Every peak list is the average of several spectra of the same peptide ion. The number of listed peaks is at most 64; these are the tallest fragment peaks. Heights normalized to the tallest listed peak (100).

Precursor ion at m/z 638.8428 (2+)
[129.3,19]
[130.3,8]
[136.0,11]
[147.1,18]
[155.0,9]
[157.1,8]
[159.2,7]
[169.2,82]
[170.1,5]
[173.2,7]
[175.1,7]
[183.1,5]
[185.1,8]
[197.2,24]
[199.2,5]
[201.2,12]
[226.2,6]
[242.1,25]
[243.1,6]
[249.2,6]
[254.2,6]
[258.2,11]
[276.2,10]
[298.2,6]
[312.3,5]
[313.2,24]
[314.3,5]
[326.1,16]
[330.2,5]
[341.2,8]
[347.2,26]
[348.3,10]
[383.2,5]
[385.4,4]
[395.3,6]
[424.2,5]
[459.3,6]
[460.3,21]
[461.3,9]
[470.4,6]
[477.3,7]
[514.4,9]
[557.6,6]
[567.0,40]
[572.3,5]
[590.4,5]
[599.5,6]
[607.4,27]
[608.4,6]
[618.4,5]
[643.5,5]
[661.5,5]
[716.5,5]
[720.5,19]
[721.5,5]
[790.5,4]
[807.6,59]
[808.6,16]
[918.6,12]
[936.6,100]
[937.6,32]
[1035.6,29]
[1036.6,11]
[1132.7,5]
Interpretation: SGPVESIFLAEK
Estimated probability: 0.99
Intensity explained: 60%
Fragment ions:
y1	147.1
y2	276.2
y3	347.2
y4	460.3
y5	607.4
y6	720.5
y7	807.6
y8	936.6
y9	1035.6
y10	1132.7
y10++	567.0
b3	242.1
b4	341.2
b5	470.4
y2-H2O	258.2
y3-NH3	330.2
y5-NH3	590.4
y7-NH3	790.5
y8-H2O	918.6
a4	313.2
y4 M+1	461.3
y5 M+1	608.4
y6 M+1	721.5
y7 M+1	808.6
y8 M+1	937.6
y9 M+1	1036.6

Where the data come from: The sample was taken from Zea mays. Precursor fragmentation: HCD. Fragments were measured at unit resolution, so match them within 0.5 m/z.